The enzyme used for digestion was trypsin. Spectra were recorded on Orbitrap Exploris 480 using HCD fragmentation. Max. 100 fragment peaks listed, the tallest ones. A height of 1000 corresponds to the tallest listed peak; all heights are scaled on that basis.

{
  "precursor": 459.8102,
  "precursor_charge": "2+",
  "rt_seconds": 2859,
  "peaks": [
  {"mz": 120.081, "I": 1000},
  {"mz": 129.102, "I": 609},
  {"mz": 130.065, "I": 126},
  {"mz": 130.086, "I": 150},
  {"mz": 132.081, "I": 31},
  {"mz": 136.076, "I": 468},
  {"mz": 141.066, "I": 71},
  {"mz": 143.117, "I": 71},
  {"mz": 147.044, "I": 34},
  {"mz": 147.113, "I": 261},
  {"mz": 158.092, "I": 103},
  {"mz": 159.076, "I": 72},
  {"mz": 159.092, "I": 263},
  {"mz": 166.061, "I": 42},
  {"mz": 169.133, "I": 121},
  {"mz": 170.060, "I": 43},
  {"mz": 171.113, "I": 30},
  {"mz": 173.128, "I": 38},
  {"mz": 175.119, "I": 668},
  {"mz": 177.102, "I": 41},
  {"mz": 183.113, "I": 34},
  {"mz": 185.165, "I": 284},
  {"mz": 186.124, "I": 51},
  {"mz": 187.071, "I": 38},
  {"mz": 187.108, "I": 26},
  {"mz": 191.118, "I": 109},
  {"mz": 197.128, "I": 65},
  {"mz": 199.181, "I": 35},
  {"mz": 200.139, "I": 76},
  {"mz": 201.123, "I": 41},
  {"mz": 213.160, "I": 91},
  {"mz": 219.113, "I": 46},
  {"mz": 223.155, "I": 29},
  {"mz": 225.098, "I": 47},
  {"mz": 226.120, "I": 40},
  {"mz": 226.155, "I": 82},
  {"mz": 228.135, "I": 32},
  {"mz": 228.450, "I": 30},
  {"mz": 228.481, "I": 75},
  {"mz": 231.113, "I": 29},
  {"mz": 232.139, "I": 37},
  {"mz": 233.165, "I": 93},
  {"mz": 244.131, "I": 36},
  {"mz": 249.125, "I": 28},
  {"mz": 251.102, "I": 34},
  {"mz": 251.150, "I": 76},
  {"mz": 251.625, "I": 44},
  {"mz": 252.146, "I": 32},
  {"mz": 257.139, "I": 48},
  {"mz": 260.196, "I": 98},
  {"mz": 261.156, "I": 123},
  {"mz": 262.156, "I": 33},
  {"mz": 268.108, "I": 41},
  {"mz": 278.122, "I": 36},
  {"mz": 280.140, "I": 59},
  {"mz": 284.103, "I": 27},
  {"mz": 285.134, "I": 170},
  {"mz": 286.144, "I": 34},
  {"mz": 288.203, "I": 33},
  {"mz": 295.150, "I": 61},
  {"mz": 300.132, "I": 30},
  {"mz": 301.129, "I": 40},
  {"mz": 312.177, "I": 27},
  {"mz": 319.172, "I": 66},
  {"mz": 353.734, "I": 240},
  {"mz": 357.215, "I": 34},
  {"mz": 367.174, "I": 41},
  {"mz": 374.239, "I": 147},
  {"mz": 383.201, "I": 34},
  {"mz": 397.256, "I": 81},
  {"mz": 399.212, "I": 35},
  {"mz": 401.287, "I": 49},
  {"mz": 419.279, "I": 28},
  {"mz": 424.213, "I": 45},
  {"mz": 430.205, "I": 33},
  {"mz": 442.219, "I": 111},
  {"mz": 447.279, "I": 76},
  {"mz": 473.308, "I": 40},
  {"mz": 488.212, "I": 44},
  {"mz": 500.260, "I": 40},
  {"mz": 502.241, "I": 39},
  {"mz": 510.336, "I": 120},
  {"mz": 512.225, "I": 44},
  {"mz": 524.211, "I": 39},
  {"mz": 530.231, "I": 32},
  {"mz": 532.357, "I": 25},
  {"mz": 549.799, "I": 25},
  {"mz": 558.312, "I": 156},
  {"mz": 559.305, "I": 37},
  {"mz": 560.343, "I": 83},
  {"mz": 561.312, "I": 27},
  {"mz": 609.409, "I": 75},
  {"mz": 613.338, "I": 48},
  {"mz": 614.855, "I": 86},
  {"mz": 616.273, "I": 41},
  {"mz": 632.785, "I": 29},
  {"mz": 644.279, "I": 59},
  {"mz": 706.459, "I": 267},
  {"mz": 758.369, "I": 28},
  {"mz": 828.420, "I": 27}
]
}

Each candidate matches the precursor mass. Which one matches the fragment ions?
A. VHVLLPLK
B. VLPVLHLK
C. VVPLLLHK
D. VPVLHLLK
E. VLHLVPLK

B, which is VLPVLHLK.

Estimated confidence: 0.99
Peak annotations: 129.102 (y1-H2O); 130.086 (y1-NH3); 147.113 (y1); 185.165 (a2); 213.160 (b2); 260.196 (y2); 353.734 (y6++); 397.256 (y3); 510.336 (y4); 609.409 (y5); 706.459 (y6)
Likely also present: AAHSYNPKEFEWNLK (4+), giving 280.140 (b3); 367.174 (b4); 374.239 (y3); 644.279 (b6)